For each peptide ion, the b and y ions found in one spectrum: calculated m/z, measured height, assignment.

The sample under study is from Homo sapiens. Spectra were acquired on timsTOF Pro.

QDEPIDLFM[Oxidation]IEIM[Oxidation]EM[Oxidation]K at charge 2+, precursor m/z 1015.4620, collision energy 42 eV
(244.0928 : 51) [b2]
(294.1482 : 36) [y2]
(373.1354 : 100) [b3]
(423.1908 : 46) [y3]
(470.1881 : 40) [b4]
(570.2262 : 41) [y4]
(583.2722 : 56) [b5]
(683.3102 : 64) [y5]
(698.2991 : 40) [b6]
(811.3832 : 46) [b7]
(812.3528 : 8) [y6]
(925.4369 : 29) [y7]
(958.4517 : 34) [b8]
(1072.4723 : 8) [y8]
(1105.4871 : 15) [b9]
(1218.5710 : 38) [b10]
(1219.5408 : 18) [y9]
(1332.6248 : 30) [y10]
(1447.6517 : 16) [y11]

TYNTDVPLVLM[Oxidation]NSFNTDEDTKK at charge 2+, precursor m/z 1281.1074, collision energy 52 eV
(265.1183 : 60) [b2]
(376.2554 : 80) [y3]
(379.1612 : 38) [b3]
(480.2089 : 49) [b4]
(491.2824 : 40) [y4]
(595.2358 : 44) [b5]
(620.3250 : 24) [y5]
(694.3043 : 100) [b6]
(735.3519 : 47) [y6]
(791.3570 : 45) [b7]
(836.3996 : 19) [y7]
(1003.5095 : 30) [b9]
(1097.5110 : 21) [y9]
(1116.5935 : 35) [b10]
(1184.5430 : 28) [y10]
(1298.5859 : 25) [y11]
(1445.6213 : 26) [y12]
(1464.7039 : 21) [b13]
(1558.7053 : 18) [y13]

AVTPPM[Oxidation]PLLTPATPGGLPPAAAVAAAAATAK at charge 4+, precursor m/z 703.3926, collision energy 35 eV
(218.1499 : 47) [y2]
(272.1605 : 39) [b3]
(302.1767 : 45) [y7^2]
(319.1976 : 32) [y3]
(369.2133 : 41) [b4]
(390.2347 : 17) [y4]
(458.2665 : 28) [y11^2]
(461.2718 : 32) [y5]
(466.2660 : 7) [b5]
(532.3090 : 66) [y6]
(542.3115 : 29) [y13^2]
(590.8379 : 79) [y14^2]
(603.3461 : 66) [y7]
(613.3014 : 39) [b6]
(674.3832 : 100) [y8]
(704.4014 : 5) [y17^2]
(752.9277 : 16) [y18^2]
(773.4516 : 25) [y9]
(823.4382 : 11) [b8]
(844.4887 : 24) [y10]
(915.5258 : 29) [y11]
(936.5223 : 36) [b9]
(986.5629 : 20) [y12]
(1037.5699 : 29) [b10]
(1083.6157 : 6) [y13]
(1180.6685 : 20) [y14]
(1205.6599 : 41) [b12]
(1293.7526 : 26) [y15]
(1306.7075 : 6) [b13]

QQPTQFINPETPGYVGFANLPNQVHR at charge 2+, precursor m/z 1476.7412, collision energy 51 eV
(455.2249 : 29) [b4]
(539.3049 : 60) [y4]
(730.3519 : 100) [b6]
(750.4006 : 78) [y6]
(843.4359 : 13) [b7]
(863.4846 : 35) [y7]
(957.4789 : 13) [b8]
(1048.5647 : 46) [y9]
(1183.5742 : 46) [b10]
(1284.6219 : 51) [b11]

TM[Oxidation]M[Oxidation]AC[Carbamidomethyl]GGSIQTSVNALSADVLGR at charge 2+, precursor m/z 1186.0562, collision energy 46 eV
(232.1404 : 40) [y2]
(249.0904 : 45) [b2]
(345.2245 : 89) [y3]
(396.1258 : 25) [b3]
(444.2929 : 45) [y4]
(467.1629 : 100) [b4]
(559.3198 : 64) [y5]
(627.1935 : 32) [b5]
(630.3569 : 45) [y6]
(684.2150 : 14) [b6]
(717.3890 : 79) [y7]
(741.2365 : 20) [b7]
(828.2685 : 25) [b8]
(830.4730 : 49) [y8]
(901.5101 : 26) [y9]
(941.3525 : 33) [b9]
(1015.5531 : 18) [y10]
(1069.4111 : 27) [b10]
(1114.6215 : 30) [y11]
(1170.4587 : 28) [b11]
(1201.6536 : 6) [y12]
(1302.7012 : 7) [y13]
(1430.7598 : 30) [y14]
(1470.6022 : 18) [b14]
(1654.7234 : 7) [b16]

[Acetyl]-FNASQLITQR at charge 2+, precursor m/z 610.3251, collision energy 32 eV
(303.1775 : 35) [y2]
(304.1292 : 41) [b2]
(375.1663 : 24) [b3]
(404.2252 : 100) [y3]
(462.1983 : 38) [b4]
(517.3093 : 63) [y4]
(590.2569 : 41) [b5]
(630.3933 : 41) [y5]
(703.3409 : 35) [b6]
(758.4519 : 48) [y6]
(845.4839 : 40) [y7]
(916.5211 : 54) [y8]
(1030.5640 : 26) [y9]

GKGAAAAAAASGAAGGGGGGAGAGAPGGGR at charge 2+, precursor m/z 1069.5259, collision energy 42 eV
(443.2361 : 88) [y5]
(456.2565 : 46) [b6]
(571.2947 : 55) [y7]
(598.3307 : 53) [b8]
(642.3318 : 42) [y8]
(669.3679 : 73) [b9]
(699.3533 : 84) [y9]
(740.4050 : 65) [b10]
(770.3904 : 55) [y10]
(827.4119 : 45) [y11]
(827.4370 : 12) [b11]
(941.4548 : 100) [y13]
(955.4955 : 12) [b13]
(1026.5327 : 30) [b14]
(1055.4977 : 69) [y15]
(1112.5192 : 18) [y16]
(1140.5756 : 59) [b16]
(1311.6149 : 12) [y19]
(1368.6615 : 34) [b20]
(1439.6986 : 14) [b21]
(1540.7211 : 12) [y22]